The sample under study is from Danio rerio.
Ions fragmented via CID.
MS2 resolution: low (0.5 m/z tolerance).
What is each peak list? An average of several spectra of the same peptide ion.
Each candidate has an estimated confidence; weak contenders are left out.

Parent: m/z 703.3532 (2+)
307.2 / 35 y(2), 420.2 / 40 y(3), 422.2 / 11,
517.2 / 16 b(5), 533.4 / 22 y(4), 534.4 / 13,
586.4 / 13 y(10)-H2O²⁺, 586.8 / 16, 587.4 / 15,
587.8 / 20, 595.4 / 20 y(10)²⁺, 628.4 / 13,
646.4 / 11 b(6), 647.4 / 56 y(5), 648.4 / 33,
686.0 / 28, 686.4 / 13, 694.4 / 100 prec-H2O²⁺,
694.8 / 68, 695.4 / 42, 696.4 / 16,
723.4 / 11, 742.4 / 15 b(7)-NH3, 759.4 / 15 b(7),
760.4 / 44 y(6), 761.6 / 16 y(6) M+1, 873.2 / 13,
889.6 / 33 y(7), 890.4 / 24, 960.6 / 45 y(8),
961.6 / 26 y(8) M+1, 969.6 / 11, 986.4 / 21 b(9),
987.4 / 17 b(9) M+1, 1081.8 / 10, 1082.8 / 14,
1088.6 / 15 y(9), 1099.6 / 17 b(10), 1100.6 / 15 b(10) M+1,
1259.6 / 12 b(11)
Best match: TDTQAELNLIC[Carbamidomethyl]K
Probability correct: 0.99
Mods: carbamidomethylation on C11 | Chemical formula: C58H100N16O22S | Order not fixed by the main ion series: T1-D2